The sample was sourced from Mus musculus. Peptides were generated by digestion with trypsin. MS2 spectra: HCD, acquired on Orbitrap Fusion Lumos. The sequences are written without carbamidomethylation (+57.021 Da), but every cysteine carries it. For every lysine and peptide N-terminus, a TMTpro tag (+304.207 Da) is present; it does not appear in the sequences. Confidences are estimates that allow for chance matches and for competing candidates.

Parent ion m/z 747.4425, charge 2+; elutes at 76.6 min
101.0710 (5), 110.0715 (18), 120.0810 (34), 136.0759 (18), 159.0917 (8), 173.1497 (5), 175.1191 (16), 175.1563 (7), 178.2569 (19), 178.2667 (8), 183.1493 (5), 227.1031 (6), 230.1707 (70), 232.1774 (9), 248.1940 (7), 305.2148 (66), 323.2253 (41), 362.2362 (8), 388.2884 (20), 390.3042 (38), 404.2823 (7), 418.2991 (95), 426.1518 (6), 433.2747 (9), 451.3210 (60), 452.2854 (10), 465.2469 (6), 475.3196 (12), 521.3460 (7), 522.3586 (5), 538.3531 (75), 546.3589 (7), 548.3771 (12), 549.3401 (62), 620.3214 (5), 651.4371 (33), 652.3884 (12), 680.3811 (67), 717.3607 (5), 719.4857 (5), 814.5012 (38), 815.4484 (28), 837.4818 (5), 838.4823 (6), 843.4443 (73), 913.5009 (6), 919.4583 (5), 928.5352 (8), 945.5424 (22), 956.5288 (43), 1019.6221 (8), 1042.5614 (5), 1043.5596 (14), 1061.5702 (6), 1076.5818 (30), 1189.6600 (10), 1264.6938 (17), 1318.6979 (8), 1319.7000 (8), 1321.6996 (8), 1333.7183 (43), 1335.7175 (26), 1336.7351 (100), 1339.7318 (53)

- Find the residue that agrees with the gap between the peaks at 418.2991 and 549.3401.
  Here the gap is 131.0410, a match for methionine (M) with its residue mass of 131.0405.

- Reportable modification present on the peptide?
  None to report.

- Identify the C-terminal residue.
  K, lysine.

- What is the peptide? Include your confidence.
  LMMYISK (prob. 0.99)

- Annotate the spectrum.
  418.30 b1; 538.35 y2; 843.44 b4; 680.38 b3; 305.21 tag ion; 549.34 b2; 451.32 y1; 956.53 b5; 390.30 a1; 814.50 y4; 651.44 y3; 1076.58 y6; 815.45 a4; 945.54 y5; 136.08 imm(Y); 1043.56 b6; 652.39 a3; 928.54 a5; 521.35 a2; 426.15 int. MMY

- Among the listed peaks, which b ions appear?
  b1, b2, b3, b4, b5 and b6.

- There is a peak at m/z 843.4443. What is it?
  The ion at m/z 843.4443 is b4, corresponding to the first 4 residues (LMMY), charge 1+.

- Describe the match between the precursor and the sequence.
  Theory gives m/z 747.4394; the error is then +4.1 ppm.